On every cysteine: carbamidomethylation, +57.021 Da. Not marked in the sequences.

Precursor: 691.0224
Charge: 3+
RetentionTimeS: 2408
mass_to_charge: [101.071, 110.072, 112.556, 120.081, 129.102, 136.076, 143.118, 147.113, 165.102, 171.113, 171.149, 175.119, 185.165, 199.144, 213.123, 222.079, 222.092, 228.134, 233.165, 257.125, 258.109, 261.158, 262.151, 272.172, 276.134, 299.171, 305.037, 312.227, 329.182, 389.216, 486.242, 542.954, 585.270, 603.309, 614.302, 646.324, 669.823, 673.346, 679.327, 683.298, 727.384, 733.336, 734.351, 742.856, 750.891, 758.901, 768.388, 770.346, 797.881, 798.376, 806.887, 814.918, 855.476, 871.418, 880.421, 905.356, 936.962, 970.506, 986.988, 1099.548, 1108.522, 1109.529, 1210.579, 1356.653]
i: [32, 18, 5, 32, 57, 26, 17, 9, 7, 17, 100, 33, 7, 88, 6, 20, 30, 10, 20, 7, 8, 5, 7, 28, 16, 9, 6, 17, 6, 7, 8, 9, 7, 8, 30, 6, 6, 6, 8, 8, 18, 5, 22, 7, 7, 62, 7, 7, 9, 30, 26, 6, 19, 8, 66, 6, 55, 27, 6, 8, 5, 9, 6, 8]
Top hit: VVIFQQEQEN[+0.9840]KIQSHSR, probability 99%
Modified residues: deamidation on N10
Calculated monoisotopic mass: 2070.0494 Da
Precursor error: -2.0 ppm
Intensity explained: 64%
Cleavages seen: 13 of 16
Source protein: Serine/threonine-protein phosphatase 2A 55 kDa regulatory subunit B alpha isoform (PPP2R2A, P63151)
Order taken from the database: E7-Q8, S14-H15
Fragment ions:
- 175.12: y1+
- 262.15: y2+
- 486.24: y4+
- 614.30: y5+
- 727.38: y6+
- 855.48: y7+
- 970.51: y8+
- 1099.55: y9+
- 1356.65: y11+
- 742.86: y12++
- 806.89: y13++
- 880.42: y14++
- 936.96: y15++
- 199.14: b2+
- 312.23: b3+
- 1210.58: y10-NH3+
- 669.82: y11-H2O++
- 734.35: y12-NH3++
- 797.88: y13-H2O++
- 798.38: y13-NH3++
- 871.42: y14-H2O++
- 171.15: a2+
- 233.17: internal IF-CO
- 257.13: internal QQ
- 258.11: internal QE
- 261.16: internal IF
- 276.13: internal FQ
- 329.18: internal IQS
- 389.22: internal IFQ
- 101.07: immonium Q
- 110.07: immonium H
- 120.08: immonium F

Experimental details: The sample was taken from Homo sapiens. Sample conditions: material: bladder tissue; method: LC-MS/MS, Q Exactive HF. Proteolysis: trypsin. Dissociation method: HCD.